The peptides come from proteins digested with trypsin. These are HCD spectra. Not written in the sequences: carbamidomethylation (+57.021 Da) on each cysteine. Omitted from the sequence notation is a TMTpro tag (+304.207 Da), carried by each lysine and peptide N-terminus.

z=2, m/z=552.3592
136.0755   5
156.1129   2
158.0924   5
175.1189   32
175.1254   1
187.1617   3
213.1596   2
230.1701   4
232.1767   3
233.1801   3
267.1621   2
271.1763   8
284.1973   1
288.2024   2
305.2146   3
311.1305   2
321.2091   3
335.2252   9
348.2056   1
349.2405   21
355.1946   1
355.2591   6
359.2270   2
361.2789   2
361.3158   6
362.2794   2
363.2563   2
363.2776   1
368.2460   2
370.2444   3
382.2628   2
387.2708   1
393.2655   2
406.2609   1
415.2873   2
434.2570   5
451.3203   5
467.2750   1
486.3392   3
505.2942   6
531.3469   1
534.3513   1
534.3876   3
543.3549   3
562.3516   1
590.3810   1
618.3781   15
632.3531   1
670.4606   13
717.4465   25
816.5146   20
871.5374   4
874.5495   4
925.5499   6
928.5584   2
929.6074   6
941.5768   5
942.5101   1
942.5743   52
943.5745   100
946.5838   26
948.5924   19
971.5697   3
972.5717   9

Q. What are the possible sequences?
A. EAIVVIR
Match probability: 99%

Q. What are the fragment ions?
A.
175.1189: y1+
288.2024: y2+
387.2708: y3+
486.3392: y4+
670.4606: y6+
434.2570: b1+
505.2942: b2+
618.3781: b3+
717.4465: b4+
816.5146: b5+
929.6074: b6+
158.0924: y1-NH3+
271.1763: y2-NH3+
370.2444: y3-NH3+
406.2609: a1+
590.3810: a3+
543.3549: precursor-H2O++
284.1973: int. AIV
305.2146: cleaved tag

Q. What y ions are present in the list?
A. y1, y2, y3, y4 and y6.

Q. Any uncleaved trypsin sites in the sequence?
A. Count: 0.

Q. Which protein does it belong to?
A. AP-2 complex subunit beta (Ap2b1, Q9DBG3), residues 409 to 415.

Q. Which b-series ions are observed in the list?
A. b1, b2, b3, b4, b5 and b6.